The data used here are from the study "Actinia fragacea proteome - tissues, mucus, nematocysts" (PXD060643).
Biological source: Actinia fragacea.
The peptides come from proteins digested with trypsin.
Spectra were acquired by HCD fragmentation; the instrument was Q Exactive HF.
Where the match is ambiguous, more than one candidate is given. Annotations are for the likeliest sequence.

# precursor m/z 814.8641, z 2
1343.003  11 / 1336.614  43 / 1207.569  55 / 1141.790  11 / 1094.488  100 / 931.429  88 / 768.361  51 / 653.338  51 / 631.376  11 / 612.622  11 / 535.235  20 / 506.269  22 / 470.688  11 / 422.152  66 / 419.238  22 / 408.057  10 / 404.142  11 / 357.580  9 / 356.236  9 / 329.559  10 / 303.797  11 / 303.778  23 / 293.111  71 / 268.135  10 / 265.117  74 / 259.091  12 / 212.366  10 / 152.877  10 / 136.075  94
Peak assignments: 419.238 -> y3 +PFR; 506.269 -> y4 +S; 653.338 -> y5 +F; 768.361 -> y6 +D; 931.429 -> y7 +Y; 1094.488 -> y8 +Y; 1207.569 -> y9 +L; 1336.614 -> y10 +E; 293.111 -> b2 +YE; 422.152 -> b3 +E; 535.235 -> b4 +L; 404.142 -> b3-H2O; 265.117 -> a2; 259.091 -> int EE; 136.075 -> immonium Y
Ranked matches:
#1 YEELYYDFSPFR	near certain, 99%
Mods: none
Precursor error: -3.6 ppm
Neutral mass: 1627.714 Da